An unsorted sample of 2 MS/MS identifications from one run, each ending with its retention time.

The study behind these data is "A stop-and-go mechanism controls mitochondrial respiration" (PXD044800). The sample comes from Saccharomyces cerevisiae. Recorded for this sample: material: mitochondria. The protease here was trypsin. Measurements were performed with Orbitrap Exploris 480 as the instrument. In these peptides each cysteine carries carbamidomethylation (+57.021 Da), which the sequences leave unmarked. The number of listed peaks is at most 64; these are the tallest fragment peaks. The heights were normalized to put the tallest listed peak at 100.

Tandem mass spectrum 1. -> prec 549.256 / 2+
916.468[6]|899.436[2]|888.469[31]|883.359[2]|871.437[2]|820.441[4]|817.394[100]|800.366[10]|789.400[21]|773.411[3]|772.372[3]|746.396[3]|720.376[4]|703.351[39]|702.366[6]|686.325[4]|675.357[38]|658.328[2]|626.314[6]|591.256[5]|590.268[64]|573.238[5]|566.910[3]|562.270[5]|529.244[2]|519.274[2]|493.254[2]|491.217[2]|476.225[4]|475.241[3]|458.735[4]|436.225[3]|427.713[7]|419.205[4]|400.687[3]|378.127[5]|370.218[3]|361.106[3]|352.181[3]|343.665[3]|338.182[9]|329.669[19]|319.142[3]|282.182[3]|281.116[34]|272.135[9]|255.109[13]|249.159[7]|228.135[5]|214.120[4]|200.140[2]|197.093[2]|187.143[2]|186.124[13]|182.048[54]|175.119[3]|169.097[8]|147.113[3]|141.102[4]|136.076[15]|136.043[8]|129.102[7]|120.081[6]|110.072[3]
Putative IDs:
  DRFGNLNVM[Dioxidation] (highly likely, 90%)
What each peak is:
- y1+ +M[Dioxidation], 182.048
- y2+ +V, 281.116
- b2+ +DR, 272.135
- b3+ +F, 419.205
- b4+ +G, 476.225
- b5+ +N, 590.268
- b6+ +L, 703.351
- b6++, 352.181
- b7+ +N, 817.394
- b8+ +V, 916.468
- b8++, 458.735
- y4-NH3+, 491.217
- b2-NH3+, 255.109
- b5-NH3+, 573.238
- b6-NH3+, 686.325
- b6-NH3++, 343.665
- b7-NH3+, 800.366
- b7-NH3++, 400.687
- b8-NH3+, 899.436
- a5+, 562.270
- a6+, 675.357
- a7+, 789.400
- a8+, 888.469
- int(NV-CO), 186.124
- int(NL-CO), 200.140
- int(NV), 214.120
- int(NL), 228.135
- int(FGN), 319.142
- int(RFGN), 475.241
- Imm-F, 120.081
RT: 82.6 min

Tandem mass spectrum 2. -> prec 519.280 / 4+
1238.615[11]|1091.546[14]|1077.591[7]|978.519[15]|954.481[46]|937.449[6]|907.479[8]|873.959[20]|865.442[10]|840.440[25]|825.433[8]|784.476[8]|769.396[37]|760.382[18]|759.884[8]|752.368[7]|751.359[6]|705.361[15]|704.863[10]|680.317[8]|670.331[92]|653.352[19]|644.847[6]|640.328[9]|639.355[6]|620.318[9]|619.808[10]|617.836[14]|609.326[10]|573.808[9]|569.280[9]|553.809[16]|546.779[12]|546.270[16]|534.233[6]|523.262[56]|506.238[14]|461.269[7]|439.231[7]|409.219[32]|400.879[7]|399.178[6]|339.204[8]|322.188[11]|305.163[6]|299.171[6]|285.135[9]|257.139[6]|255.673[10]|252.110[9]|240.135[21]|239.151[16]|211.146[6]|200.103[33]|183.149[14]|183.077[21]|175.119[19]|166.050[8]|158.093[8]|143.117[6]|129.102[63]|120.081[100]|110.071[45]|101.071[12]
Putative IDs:
  AQKPLQGIFHNAVFNSFR (almost certain, 99%)
What each peak is:
- y1+ +R, 175.119
- y2+ +F, 322.188
- y3+ +S, 409.219
- y4+ +N, 523.262
- y5+ +F, 670.331
- y6+ +V, 769.396
- y7+ +A, 840.440
- y8+ +N, 954.481
- y9+ +H, 1091.546
- y9++, 546.270
- y10+ +F, 1238.615
- y10++, 619.808
- y12++ +GI, 704.863
- y14++ +LQ, 825.433
- y15++ +P, 873.959
- b2+ +AQ, 200.103
- b11++, 617.836
- b12++ +A, 653.352
- y1-NH3+, 158.093
- y2-NH3+, 305.163
- y4-NH3+, 506.238
- y6-NH3+, 752.368
- y8-NH3+, 937.449
- y13-H2O++, 759.884
- y13-NH3++, 760.382
- y15-NH3++, 865.442
- b2-NH3+, 183.077
- b11-NH3++, 609.326
- b12-NH3++, 644.847
- int(PL-CO), 183.149
- int(PL), 211.146
- int(HN), 252.110
- int(FH-CO), 257.139
- int(FH), 285.135
- int(LQG), 299.171
- int(PLQ), 339.204
- int(FHN), 399.178
- Imm-Q, 101.071
- Imm-H, 110.071
- Imm-F, 120.081
- y12++ M+1, 705.361
RT: 117.4 min